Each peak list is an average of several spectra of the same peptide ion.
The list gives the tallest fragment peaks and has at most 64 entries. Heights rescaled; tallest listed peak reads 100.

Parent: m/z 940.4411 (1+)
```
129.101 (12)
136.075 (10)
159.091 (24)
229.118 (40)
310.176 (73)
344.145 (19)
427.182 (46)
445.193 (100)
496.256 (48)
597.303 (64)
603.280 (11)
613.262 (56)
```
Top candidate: DLDTWYK
Certainty: 99%
PTMs: none
Formula: C44H61N9O14
Calculated mass: 939.4338 Da
Explained intensity: 98%
Backbone bonds with an ion: 4 of 6
Organism: Homo sapiens
Order not shown by the fragments: D1-L2, Y6-K7
Peak annotations: 445.193 b_4, 310.176 y_2, 597.303 y_4, 613.262 b_5-H2O, 496.256 y_3, 427.182 b_4-H2O, 229.118 b_2, 159.091 imm. W, 344.145 b_3, 129.101 y_1-H2O, 136.075 imm. Y

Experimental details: The sample was taken from Homo sapiens. The data were collected using HCD fragmentation.